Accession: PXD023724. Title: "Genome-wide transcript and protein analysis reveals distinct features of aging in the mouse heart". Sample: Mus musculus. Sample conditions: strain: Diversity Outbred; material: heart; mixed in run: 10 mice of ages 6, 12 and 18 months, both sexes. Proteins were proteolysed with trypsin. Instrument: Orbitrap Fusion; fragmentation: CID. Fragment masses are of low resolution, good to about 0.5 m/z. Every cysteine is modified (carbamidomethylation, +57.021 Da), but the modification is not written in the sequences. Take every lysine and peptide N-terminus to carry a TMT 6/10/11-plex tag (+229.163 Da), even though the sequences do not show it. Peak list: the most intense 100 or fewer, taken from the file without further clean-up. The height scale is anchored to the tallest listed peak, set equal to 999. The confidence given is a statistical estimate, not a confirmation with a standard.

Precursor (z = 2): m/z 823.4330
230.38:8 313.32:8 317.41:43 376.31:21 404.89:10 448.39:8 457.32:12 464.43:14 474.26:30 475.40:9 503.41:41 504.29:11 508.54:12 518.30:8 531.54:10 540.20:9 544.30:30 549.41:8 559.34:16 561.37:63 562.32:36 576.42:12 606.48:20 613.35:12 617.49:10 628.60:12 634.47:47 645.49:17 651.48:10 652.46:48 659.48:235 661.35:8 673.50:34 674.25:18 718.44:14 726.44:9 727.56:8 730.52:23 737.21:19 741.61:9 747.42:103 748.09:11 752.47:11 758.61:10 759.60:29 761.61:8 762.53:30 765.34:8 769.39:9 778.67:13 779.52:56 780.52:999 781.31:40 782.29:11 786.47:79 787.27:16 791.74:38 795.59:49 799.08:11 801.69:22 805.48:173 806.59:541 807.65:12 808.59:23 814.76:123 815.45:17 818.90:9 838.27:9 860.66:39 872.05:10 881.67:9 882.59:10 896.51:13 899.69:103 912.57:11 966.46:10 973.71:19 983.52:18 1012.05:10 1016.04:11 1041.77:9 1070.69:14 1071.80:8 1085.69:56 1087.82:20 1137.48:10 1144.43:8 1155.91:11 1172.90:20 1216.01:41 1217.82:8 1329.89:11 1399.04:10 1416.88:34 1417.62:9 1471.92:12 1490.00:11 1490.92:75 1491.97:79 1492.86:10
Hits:
1) SNQNLLWSGNQR, 99%
Chemical formula: C67[13C]4H113N22[15N]O22; Matched intensity: 18%; Observed mass: 1644.851 Da; Order not shown by the fragments: N2-N4, G9-R12
Peak labels: 474.26 = y4, 561.37 = y5, 747.42 = y6, 860.66 = y7, 317.41 = b1, 673.50 = b4, 786.47 = b5, 899.69 = b6, 1085.69 = b7, 1172.90 = b8, 730.52 = y6-NH3, 814.76 = prec-H2O++, 475.40 = y4 isotope, 787.27 = b5 isotope